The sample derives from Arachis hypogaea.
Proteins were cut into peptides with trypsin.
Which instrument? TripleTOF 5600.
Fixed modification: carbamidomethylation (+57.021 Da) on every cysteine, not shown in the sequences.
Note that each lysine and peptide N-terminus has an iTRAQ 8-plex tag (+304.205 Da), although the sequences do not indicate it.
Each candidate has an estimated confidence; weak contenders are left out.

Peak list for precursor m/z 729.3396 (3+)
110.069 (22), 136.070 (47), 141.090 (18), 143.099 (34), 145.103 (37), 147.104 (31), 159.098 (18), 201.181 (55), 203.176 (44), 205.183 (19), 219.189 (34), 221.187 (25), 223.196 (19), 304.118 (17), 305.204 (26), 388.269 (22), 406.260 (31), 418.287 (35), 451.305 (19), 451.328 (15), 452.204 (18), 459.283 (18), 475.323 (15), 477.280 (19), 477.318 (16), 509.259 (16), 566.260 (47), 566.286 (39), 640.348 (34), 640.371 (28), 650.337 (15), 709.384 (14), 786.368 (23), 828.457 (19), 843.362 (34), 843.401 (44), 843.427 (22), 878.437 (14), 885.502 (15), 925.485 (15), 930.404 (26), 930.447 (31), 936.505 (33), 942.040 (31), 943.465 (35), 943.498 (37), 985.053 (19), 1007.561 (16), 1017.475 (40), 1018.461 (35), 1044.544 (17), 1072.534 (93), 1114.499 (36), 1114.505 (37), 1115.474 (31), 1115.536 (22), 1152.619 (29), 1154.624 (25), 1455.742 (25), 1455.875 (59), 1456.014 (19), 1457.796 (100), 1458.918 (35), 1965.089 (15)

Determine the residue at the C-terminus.
Arginine [R].

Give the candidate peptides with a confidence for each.
- TAYSTDEPSSGGYGGGYGR [99%]

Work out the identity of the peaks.
566.260 y6, 1114.499 y12, 943.465 b6, 843.362 y9, 406.260 b1, 640.371 b3, 930.404 y10, 786.368 y8, 828.457 b5, 459.283 b2-H2O, 709.384 b4-H2O

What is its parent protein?
Abscisic stress-ripening protein (Ahy_B09g099345, A0A444XUG3), residues 105 to 123 (not unique: other genes encoding it, 1).

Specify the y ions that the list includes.
y6, y8, y9, y10 and y12.